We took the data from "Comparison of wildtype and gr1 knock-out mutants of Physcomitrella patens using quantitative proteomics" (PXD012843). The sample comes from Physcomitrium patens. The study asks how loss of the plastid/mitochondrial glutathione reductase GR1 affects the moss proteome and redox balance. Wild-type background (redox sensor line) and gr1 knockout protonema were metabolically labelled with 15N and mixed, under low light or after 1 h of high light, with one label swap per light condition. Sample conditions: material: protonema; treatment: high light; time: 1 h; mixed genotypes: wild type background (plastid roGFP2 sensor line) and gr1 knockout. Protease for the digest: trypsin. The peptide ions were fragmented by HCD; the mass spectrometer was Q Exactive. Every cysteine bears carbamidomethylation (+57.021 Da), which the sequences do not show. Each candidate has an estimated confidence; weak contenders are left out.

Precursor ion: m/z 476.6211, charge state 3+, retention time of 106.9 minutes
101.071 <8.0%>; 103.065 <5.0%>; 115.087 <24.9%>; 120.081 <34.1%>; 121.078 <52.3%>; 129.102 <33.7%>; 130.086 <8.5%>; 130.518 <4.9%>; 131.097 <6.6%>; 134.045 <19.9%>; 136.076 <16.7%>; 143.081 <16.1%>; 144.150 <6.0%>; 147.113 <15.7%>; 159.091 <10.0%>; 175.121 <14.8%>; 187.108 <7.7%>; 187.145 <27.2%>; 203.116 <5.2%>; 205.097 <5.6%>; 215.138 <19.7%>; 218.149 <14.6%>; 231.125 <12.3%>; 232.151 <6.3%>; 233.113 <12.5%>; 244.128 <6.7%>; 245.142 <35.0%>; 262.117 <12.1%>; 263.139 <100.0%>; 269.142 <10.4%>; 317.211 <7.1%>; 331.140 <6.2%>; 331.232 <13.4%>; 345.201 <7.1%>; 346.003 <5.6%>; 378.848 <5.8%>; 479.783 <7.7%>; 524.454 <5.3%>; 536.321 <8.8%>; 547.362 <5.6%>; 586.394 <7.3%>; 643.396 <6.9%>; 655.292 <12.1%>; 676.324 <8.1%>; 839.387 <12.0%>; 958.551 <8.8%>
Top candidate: AATLLKDEGVVLAK
ID confidence: 0.99
PTMs: none; Molecular formula: C64H114N16O20; Monoisotopic mass: 1426.8395 Da; Error: +1.4 ppm; Share of listed intensity explained: 25%; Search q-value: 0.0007; Protein match: Protein disulfide-isomerase (LOC112288618, Q8LSK4); Protein positions: 69-82; Residues whose order the peaks leave open: K6-E8, G9-V11
Assignments: 129.102 [y1-H2O], 115.087 [a2], 143.081 [b2], 147.113 [y1], 218.149 [y2], 331.232 [y3], 958.551 [y9], 536.321 [y10(2+)], 130.086 [y1-NH3], 479.783 [y9(2+)], 586.394 [y6], 643.396 [y12(2+)], 244.128 [b3]